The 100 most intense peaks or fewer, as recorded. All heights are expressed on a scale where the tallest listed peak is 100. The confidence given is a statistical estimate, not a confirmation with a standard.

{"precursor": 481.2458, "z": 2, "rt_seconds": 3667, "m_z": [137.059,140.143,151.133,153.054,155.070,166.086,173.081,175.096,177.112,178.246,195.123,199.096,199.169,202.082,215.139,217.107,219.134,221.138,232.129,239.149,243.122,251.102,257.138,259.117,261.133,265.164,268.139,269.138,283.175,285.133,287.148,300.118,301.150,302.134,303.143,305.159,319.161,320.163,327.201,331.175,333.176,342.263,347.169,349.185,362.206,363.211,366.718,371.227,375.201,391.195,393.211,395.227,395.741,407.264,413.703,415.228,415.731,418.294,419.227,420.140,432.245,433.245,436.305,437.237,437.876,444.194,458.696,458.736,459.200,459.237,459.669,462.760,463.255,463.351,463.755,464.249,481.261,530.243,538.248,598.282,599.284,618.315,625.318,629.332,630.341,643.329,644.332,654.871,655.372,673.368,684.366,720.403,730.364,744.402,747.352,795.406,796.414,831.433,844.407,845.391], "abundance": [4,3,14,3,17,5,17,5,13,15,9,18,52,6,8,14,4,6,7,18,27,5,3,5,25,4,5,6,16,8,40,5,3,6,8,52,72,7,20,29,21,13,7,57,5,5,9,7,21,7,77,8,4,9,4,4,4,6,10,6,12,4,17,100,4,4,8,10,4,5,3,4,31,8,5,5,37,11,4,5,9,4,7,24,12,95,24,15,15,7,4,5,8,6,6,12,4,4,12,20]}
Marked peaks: y2 +NV = 232.129; y3 +S = 319.161; y4 +L = 432.245; y6 +DA = 618.315; y7 +E = 747.352; b2 +TL = 215.139; b5 +EDA = 530.243; b6 +L = 643.329; b7 +S = 730.364; b8 +N = 844.407; y3-H2O = 301.150; y3-NH3 = 302.134; b6-H2O = 625.318; y3 M+1 = 320.163; y4 M+1 = 433.245; b6 M+1 = 644.332
Best candidate: TLEDALSNV [99%]
Mods: none | Matched intensity: 20% | Bond coverage: 6 of 8 | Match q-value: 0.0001 | Observed mass: 960.477 Da | Stretches of unproven order: T1-L2, D4-A5

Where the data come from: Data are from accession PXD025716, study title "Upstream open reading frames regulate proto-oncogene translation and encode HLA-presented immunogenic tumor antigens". Sample origin: Homo sapiens. Sample conditions: material: CD34-enriched hematopoietic progenitor cells from mobilized blood; clinical group: benign (no hematological malignancy); extract: HLA class I peptides (W6/32 immunoaffinity); method: nano-LC-MS/MS, Orbitrap Fusion Lumos, CID, positive. These are peptides measured without any protease digest. Fragmentation | CID.